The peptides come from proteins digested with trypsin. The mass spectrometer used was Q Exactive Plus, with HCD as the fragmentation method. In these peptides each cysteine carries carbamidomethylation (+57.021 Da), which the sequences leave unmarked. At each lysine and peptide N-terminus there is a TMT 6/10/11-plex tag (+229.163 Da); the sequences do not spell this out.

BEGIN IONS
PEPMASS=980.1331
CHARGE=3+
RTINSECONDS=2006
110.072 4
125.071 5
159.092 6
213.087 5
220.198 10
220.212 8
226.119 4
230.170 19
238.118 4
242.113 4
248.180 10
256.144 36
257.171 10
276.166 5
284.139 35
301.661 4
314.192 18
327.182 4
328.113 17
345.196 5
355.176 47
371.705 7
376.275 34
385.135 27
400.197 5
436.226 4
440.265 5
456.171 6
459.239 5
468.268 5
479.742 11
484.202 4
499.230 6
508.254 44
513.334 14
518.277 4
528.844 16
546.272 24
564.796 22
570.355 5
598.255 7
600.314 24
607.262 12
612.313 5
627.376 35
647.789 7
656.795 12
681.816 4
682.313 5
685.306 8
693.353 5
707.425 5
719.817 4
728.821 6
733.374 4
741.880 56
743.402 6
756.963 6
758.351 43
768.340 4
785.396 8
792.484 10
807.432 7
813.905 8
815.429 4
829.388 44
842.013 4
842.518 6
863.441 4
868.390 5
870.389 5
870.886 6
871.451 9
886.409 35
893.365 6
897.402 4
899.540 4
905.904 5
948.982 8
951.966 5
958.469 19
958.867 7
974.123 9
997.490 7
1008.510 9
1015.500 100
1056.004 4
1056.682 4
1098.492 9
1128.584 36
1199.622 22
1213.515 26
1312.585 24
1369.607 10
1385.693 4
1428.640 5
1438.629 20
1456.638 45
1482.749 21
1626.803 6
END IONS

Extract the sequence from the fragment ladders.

Precursor m/z 980.1331, charge 3+, neutral mass 2937.377 Da.

The y-ion series, read from the C-terminus, with a start of 19.018 (water plus a proton):
y1 376.275: +357.257 = K(+229.16)
y2 513.334: +137.059 = H
y3 570.355: +57.021 = G
y4 627.376: +57.021 = G
y6 871.451: +244.075 = tentatively D + E, or M(+15.99) + P, order unknown
y7 958.469: +87.018 = S
y8 1015.500: +57.031 = G
y9 1128.584: +113.084 = L/I
y10 1199.622: +71.038 = A
y11 1385.693: +186.071 = W
y12 1482.749: +97.056 = P
y14 1626.803: +144.054 = tentatively G + S, order unknown
Intact peptide (MH+) less the final y ion: 1311.58 = a gap, not read here

b series | from N-terminus | start H+ (1.007):
b1 345.196: +344.189 = D with the terminal +229.16
b2 459.239: +114.043 = N
b3 546.272: +87.033 = S
b5 758.351: +212.079 = tentatively D + P, order unknown
b6 829.388: +71.037 = A
b7 886.409: +57.021 = G
b9 1098.492: +212.083 = tentatively D + P, order unknown
b10 1213.515: +115.023 = D
b11 1312.585: +99.070 = V
b12 1369.607: +57.022 = G
b13 1456.638: +87.031 = S

Partial sequence: DNS[212.079]AG[212.083]DVGSPWALGS[244.075]GGHK. I and L are not distinguished.

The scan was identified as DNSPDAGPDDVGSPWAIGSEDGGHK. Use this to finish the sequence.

PD accounts for the 212.079 gap (calc. 212.080).
PD accounts for the 212.083 gap (calc. 212.080).
ED accounts for the 244.075 gap (calc. 244.070).
Peptide mass: 2937.378 Da (calculated).

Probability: 99%
Labelled peaks: {"y(8)": 1015.500, "y(12)(2+)": 741.880, "int. PWA": 355.176, "b(13)": 1456.638, "b(6)": 829.388, "y(8)(2+)": 508.254, "b(5)": 758.351, "y(9)": 1128.584, "int. PW-CO": 256.144, "b(7)": 886.409, "y(4)": 627.376, "int. PW": 284.139, "y(1)": 376.275, "int. GPDD": 385.135, "b(10)": 1213.515, "b(3)": 546.272, "y(10)(2+)": 600.314, "b(11)": 1312.585, "y(10)": 1199.622, "y(9)(2+)": 564.796, "y(12)": 1482.749, "b(13)-H2O": 1438.629, "tag ion": 230.170, "y(7)": 958.469, "y(4)(2+)": 314.192, "int. PDD": 328.113, "y(2)": 513.334, "y(7)(2+)": 479.742, "y(2)(2+)": 257.171, "b(12)": 1369.607, "precursor-H2O(3+)": 974.123, "y(6)": 871.451, "b(9)": 1098.492, "y(14)(2+)": 813.905, "y(13)(2+)": 785.396, "y(5)(2+)": 371.705, "y(8)-H2O": 997.490, "imm. W": 159.092, "y(14)": 1626.803, "int. PD": 213.087, "a(13)": 1428.640, "y(3)": 570.355, "int. PWAIGS": 612.313, "y(11)(2+)": 693.353, "b(7)-H2O": 868.390, "b(1)": 345.196, "b(2)": 459.239, "y(6)(2+)": 436.226, "int. PDDVG": 484.202, "y(15)(2+)": 863.441, "y(11)": 1385.693, "a(3)": 518.277, "int. AGP": 226.119, "imm. H": 110.072, "int. GSP": 242.113}